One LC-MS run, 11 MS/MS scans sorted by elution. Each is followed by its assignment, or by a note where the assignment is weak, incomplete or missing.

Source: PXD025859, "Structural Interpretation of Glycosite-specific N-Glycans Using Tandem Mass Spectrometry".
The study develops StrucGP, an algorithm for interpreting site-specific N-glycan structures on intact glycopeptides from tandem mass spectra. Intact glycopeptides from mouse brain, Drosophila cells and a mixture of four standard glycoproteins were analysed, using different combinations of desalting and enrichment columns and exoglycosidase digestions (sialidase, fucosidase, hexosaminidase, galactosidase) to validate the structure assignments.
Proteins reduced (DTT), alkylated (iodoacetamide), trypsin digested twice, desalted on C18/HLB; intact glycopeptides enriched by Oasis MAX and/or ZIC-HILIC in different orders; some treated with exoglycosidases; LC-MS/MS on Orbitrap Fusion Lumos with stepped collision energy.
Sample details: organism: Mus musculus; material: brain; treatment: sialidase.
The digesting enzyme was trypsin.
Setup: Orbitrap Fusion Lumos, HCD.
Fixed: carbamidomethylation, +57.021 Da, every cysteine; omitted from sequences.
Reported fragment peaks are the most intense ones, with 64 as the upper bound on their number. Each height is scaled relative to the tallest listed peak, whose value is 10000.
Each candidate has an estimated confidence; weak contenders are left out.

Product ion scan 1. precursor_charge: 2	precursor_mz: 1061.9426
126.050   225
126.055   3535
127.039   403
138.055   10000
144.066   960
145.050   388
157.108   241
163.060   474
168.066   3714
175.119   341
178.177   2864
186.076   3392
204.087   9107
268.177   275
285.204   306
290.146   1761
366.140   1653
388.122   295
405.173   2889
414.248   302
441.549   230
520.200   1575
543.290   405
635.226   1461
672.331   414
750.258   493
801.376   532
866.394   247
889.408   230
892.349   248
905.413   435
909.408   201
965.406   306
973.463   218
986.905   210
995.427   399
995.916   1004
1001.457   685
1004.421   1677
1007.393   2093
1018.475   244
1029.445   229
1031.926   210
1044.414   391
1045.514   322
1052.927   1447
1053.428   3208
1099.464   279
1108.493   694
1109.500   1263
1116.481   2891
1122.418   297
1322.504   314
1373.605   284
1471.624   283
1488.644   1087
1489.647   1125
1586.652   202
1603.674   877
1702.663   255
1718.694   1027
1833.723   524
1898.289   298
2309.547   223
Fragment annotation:
* 157.108 = y1-H2O
* 175.119 = y1
* 290.146 = y2
* 405.173 = y3
* 520.200 = y4
* 635.226 = y5
* 750.258 = y6
* 1052.927 = parent-H2O²⁺
* 1053.428 = parent-NH3²⁺
* 1373.605 = b13
* 1471.624 = b14-NH3
* 1488.644 = b14
* 1489.647 = b14 iso1
* 1586.652 = b15-NH3
* 1603.674 = b15
* 1718.694 = b16
* 1833.723 = b17
Best match: RQGAEGTPSPNYDDDDDDR [85%] / something unlisted [15%]
Molecular formula: C83H123N27O39; Share of listed intensity explained: 25%; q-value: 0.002; Protein's organism: Gallus gallus; Residues the ladder does not order: R1-D13

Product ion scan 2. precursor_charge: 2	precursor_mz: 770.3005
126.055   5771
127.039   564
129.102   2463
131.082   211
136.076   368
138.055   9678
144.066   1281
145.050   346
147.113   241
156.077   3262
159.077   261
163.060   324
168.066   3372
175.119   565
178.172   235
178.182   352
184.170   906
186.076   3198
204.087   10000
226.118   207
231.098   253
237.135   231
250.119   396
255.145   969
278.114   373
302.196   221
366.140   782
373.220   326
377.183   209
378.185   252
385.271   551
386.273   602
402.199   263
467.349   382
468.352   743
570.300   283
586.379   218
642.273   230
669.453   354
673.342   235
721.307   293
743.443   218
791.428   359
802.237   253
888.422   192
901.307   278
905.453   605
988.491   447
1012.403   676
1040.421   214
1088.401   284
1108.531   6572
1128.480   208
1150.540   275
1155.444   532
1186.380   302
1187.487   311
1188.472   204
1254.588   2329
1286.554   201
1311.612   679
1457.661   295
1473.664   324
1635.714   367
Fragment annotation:
* 131.082 = a2
* 156.077 = y1
* 159.077 = b2
* 237.135 = y2-H2O
* 255.145 = y2
* 402.199 = b4
* 642.273 = y11-H3PO4²⁺
* 721.307 = parent-H3PO4²⁺
* 1040.421 = y9-H3PO4
* 1088.401 = b10-H3PO4
* 1155.444 = y10-H3PO4
* 1186.380 = b10
Best match: SAKDS(ph)DDEEEVVH [90%]
Molecular formula: C58H91N16O31P; Share of listed intensity explained: 10%; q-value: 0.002; Residues the ladder does not order: S1-A2, K3-D4, S5-E10

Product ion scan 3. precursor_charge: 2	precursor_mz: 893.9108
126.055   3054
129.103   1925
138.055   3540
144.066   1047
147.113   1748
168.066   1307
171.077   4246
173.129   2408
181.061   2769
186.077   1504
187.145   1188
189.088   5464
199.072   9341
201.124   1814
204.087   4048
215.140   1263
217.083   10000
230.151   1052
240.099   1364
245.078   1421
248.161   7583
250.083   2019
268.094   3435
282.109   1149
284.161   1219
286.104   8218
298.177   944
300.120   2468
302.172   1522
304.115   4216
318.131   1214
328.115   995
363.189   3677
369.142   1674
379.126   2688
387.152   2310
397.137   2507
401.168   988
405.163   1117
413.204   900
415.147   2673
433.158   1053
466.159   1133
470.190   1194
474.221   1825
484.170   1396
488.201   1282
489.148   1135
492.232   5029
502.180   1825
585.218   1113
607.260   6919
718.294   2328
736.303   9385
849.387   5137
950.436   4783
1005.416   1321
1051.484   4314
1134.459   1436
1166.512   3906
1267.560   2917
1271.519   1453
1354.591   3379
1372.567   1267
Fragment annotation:
* 173.129 = a2
* 201.124 = b2
* 245.078 = y2-H2O
* 284.161 = b3-H2O
* 302.172 = b3
* 1005.416 = y9
* 1134.459 = y10
* 1271.519 = y11
* 1372.567 = y12
Best match: TVTLTHEAERPDSSED [90%]
Molecular formula: C72H115N21O32; Share of listed intensity explained: 8%; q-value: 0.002; Protein's organism: Mus musculus; Residues the ladder does not order: T1-V2, A8-D16

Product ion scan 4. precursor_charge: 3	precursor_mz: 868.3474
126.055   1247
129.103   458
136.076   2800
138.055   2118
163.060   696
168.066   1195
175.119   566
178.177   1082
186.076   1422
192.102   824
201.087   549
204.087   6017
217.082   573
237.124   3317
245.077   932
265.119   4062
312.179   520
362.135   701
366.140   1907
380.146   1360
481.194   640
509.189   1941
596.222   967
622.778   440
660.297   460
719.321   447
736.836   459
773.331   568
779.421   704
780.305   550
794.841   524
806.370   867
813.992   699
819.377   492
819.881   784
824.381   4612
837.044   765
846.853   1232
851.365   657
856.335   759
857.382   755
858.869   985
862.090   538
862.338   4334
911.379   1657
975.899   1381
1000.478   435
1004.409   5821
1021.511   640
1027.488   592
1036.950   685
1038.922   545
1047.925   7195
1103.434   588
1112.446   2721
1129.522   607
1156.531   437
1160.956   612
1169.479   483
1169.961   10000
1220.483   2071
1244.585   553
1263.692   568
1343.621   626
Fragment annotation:
* 136.076 = immonium Y
* 175.119 = y1
* 217.082 = int(TD)
* 237.124 = a2
* 245.077 = int(DQ(deam))
* 265.119 = b2
* 312.179 = y2
* 362.135 = b3-H2O
* 380.146 = b3
* 481.194 = a4
* 509.189 = b4
* 596.222 = b5
* 660.297 = y10²⁺
* 773.331 = y12-H2O²⁺
* 780.305 = y19³⁺
* 813.992 = y20³⁺
* 846.853 = y13²⁺
* 862.338 = parent-H2O³⁺
* 911.379 = y14²⁺
* 975.899 = y15²⁺
* 1004.409 = y16²⁺
* 1027.488 = y8
* 1038.922 = y17-H2O²⁺
* 1047.925 = y17²⁺
* 1103.434 = y18-H2O²⁺
* 1112.446 = y18²⁺
* 1156.531 = y9
* 1160.956 = y19-H2O²⁺
* 1169.961 = y19²⁺
* 1220.483 = y20²⁺
Best match: YTDQ(deam)SGEEEEDYESEEQ(deam)LQHR [50%] / YTDQ(deam)SGEEEEDYESEEQLQ(deam)HR [50%]
Same sequence; the site is what is uncertain.
Protein's organism: Mus musculus

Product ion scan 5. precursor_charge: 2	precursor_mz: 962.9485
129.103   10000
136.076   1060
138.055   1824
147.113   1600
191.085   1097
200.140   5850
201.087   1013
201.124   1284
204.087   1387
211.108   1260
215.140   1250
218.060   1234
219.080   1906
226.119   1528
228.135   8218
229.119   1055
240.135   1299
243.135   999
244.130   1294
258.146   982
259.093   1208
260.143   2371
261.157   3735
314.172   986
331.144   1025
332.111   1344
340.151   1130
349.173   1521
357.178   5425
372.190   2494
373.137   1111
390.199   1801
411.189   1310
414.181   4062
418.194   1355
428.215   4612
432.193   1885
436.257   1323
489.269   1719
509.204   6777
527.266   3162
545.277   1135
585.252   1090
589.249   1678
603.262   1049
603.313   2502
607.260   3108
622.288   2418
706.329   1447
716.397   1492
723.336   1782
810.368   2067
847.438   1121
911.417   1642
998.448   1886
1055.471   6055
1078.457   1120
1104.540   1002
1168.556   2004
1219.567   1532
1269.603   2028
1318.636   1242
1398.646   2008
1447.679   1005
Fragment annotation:
* 129.103 = y1-H2O
* 147.113 = y1
* 191.085 = a2
* 219.080 = b2
* 244.130 = y2-NH3
* 261.157 = y2
* 332.111 = b3-H2O
* 372.190 = y3-H2O
* 373.137 = int(DEQ)
* 390.199 = y3
* 489.269 = y4
* 589.249 = b5-H2O
* 603.313 = y5
* 607.260 = b5
* 706.329 = b6
* 716.397 = y6
* 847.438 = y7
* 1078.457 = b9
* 1104.540 = y9
* 1219.567 = y10
* 1318.636 = y11
* 1447.679 = y12
Best match: MSMKEVDEQMLNVQ(deam)NK [98%]
Molecular formula: C78H133N21O29S3; Share of listed intensity explained: 33%; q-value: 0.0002; Residues the ladder does not order: M1-S2, M3-K4, E8-Q9

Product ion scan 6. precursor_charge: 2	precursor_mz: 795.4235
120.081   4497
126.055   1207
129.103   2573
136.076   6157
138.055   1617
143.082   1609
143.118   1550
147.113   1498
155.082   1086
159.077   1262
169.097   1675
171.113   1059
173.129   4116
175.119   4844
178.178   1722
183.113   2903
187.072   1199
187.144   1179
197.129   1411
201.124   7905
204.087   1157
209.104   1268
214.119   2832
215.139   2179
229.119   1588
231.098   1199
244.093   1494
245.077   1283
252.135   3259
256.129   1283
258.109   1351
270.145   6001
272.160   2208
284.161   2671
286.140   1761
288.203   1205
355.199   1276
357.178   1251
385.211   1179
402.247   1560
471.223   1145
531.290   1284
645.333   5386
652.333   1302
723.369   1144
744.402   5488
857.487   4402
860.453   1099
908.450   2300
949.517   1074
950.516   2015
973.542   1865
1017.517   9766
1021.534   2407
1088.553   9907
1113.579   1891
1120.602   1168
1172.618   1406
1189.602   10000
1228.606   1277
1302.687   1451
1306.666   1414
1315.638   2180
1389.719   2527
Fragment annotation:
* 173.129 = a2
* 175.119 = y1
* 183.113 = b2-H2O
* 187.144 = int(LT-CO)
* 197.129 = int(LT-H2O)
* 201.124 = b2
* 214.119 = int(VN)
* 215.139 = int(LT)
* 244.093 = int(NQ(deam))
* 270.145 = b3-H2O
* 288.203 = y2
* 357.178 = int(Q(deam)NL)
* 402.247 = y3
* 471.223 = int(NQ(deam)NL)
* 531.290 = y4
* 645.333 = y5
* 744.402 = y6
* 857.487 = y7
* 1017.517 = y8
* 1088.553 = y9
* 1189.602 = y10
* 1302.687 = y11
* 1389.719 = y12
Best match: VTSLTACLVNQ(deam)NLR [95%]
Molecular formula: C66H116N20O23S; Share of listed intensity explained: 55%; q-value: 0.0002; Protein's organism: Mus musculus; Residues the ladder does not order: V1-T2

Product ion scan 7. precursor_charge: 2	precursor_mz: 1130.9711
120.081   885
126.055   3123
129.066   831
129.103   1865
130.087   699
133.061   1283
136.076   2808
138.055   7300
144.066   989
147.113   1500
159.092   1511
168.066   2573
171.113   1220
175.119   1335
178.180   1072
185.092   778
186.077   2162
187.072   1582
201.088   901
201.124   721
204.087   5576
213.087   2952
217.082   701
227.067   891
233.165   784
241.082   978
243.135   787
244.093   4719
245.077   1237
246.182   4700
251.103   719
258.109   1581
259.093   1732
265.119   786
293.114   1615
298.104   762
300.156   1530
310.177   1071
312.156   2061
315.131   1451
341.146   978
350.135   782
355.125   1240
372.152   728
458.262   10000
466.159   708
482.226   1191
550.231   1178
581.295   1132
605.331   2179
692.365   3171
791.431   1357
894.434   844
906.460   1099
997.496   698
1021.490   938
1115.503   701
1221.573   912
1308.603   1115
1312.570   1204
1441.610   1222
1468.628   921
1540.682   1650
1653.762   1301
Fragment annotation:
* 120.081 = immonium F
* 129.103 = y1-H2O
* 130.087 = y1-NH3
* 136.076 = immonium Y
* 147.113 = y1
* 227.067 = b2-NH3
* 244.093 = b2
* 246.182 = y2
* 258.109 = int(AGE)
* 298.104 = b3-NH3
* 312.156 = int(PDV)
* 315.131 = b3
* 350.135 = int(GEY)
* 355.125 = b4-NH3
* 372.152 = b4
* 458.262 = y4
* 605.331 = y5
* 692.365 = y6
* 791.431 = y7
* 906.460 = y8
* 1021.490 = y9
* 1221.573 = y11
* 1308.603 = y12
* 1468.628 = y13
Best match: DQAGEYECSAEN(deam)DVSFPDVK [99%]
Molecular formula: C94H137N23O40S; Share of listed intensity explained: 44%; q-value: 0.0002; Residues the ladder does not order: D1-Q2, E5-E7, A10-E11, P17-D18

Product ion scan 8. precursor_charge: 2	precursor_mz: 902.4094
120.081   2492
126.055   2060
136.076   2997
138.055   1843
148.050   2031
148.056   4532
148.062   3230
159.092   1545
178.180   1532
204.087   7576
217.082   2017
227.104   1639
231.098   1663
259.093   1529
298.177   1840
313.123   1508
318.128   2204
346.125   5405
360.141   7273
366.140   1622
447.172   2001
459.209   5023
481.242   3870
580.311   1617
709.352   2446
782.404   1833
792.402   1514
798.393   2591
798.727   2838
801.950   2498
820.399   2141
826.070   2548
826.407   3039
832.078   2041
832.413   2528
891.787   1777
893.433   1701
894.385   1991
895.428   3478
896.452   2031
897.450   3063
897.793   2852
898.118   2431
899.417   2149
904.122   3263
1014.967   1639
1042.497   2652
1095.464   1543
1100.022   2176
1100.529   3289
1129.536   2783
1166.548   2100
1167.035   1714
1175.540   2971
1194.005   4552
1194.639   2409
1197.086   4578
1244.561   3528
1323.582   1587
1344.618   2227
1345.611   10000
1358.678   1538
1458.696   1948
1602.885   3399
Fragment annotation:
* 120.081 = immonium F
* 136.076 = immonium Y
* 159.092 = immonium W
* 217.082 = b2
* 318.128 = a3
* 346.125 = b3
* 459.209 = b4
* 481.242 = y4
* 580.311 = y5
* 709.352 = y6
* 895.428 = y7
* 1042.497 = y8
* 1095.464 = b9
* 1129.536 = y9
* 1244.561 = y10
* 1323.582 = b11
* 1345.611 = y11
* 1458.696 = y12
Best match: SEEITDSFWEVGNYK [99%]
Molecular formula: C81H114N18O29; Share of listed intensity explained: 32%; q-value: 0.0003; Protein's organism: Mus musculus; Residues the ladder does not order: S1-E2, G12-K15

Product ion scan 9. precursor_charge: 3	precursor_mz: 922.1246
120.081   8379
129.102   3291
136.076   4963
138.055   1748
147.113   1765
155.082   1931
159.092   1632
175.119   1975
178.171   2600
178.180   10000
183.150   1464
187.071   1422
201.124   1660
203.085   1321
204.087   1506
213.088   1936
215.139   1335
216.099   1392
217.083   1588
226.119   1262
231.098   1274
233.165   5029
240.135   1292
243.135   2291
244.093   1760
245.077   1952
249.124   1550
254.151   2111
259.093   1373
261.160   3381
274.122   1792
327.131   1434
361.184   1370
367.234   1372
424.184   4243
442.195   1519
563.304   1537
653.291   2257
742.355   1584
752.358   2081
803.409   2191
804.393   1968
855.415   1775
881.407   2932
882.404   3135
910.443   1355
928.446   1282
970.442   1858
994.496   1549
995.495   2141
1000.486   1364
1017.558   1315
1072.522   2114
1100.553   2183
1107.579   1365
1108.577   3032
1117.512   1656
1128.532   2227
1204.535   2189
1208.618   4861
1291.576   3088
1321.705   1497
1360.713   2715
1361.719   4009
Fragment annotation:
* 120.081 = immonium F
* 129.102 = y1-H2O
* 136.076 = immonium Y
* 147.113 = y1
* 233.165 = a2
* 261.160 = b2
* 563.304 = y5
* 855.415 = y7
* 970.442 = y8
* 1017.558 = b9
* 1117.512 = y9
* 1204.535 = y10
* 1291.576 = y11
* 1360.713 = b12
* 1361.719 = b12 iso1
Best match: FLLEKLGESVQ(deam)DLSSFDEYSSELK [85%] / something unlisted [15%]
Molecular formula: C124H190N26O45; Share of listed intensity explained: 32%; Residues the ladder does not order: F1-L2, L3-S9, V10-D12, E18-Y19, S20-L23

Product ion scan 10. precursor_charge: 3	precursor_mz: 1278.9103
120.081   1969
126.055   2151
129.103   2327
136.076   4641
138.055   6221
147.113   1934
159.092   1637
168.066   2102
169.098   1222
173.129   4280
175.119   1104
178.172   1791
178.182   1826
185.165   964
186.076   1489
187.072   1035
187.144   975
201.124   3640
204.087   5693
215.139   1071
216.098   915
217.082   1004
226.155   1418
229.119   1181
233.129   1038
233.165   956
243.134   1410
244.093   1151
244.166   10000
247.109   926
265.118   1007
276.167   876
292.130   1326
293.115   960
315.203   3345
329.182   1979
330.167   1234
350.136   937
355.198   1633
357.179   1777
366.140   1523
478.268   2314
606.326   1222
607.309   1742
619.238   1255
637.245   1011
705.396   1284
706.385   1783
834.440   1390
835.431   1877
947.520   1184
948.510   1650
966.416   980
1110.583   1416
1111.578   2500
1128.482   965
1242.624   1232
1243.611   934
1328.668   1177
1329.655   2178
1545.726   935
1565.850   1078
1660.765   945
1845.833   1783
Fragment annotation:
* 129.103 = y1-H2O
* 136.076 = immonium Y
* 147.113 = y1
* 173.129 = a2
* 201.124 = b2
* 226.155 = y2-H2O
* 244.093 = int(DAG)
* 244.166 = y2
* 315.203 = y3
* 329.182 = int(NTI)
* 330.167 = b3
* 350.136 = int(GEY)
* 357.179 = int(EVQ)
* 478.268 = y4
* 606.326 = y5
* 705.396 = y6
* 834.440 = y7
* 947.520 = y8
* 966.416 = b9
* 1110.583 = y9
Best match: SIQ(deam)YTDAGEYVCTASNTIGQDSQSM(ox)YLEVQYAPK [25%] / SIQYTDAGEYVCTASNTIGQ(deam)DSQSM(ox)YLEVQYAPK [15%] / SIQYTDAGEYVCTASNTIGQDSQ(deam)SM(ox)YLEVQYAPK [15%] / SIQYTDAGEYVCTASN(deam)TIGQDSQSM(ox)YLEVQYAPK [10%] / something unlisted [35%]
Same sequence; the site is what is uncertain.

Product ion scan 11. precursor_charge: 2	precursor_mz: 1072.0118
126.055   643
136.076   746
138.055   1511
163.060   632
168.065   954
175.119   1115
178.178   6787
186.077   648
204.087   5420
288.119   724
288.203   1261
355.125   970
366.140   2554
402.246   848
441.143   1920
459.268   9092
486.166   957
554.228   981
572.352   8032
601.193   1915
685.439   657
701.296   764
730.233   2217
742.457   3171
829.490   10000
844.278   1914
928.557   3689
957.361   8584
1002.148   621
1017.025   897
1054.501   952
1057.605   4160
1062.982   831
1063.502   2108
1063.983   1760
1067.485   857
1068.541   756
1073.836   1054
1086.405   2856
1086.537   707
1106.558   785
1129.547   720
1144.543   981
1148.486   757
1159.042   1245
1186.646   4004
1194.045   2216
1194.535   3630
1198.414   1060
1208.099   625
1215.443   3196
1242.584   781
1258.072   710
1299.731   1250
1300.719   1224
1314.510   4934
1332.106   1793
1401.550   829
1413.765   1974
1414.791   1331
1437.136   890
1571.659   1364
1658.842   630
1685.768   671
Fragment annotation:
* 175.119 = y1
* 288.203 = y2
* 355.125 = b3-H2O
* 402.246 = y3
* 459.268 = y4
* 486.166 = b4-H2O
* 572.352 = y5
* 601.193 = b5-H2O
* 685.439 = y6
* 730.233 = b6-H2O
* 742.457 = y7
* 829.490 = y8
* 844.278 = b7-H2O
* 928.557 = y9
* 957.361 = b8-H2O
* 1086.405 = b9-H2O
* 1198.414 = b10-NH3
* 1215.443 = b10
* 1314.510 = b11
* 1401.550 = b12
* 1571.659 = b14
Best match: ENEMDENLEQ(-nh3)VSGIIGNLR [75%] / something unlisted [25%]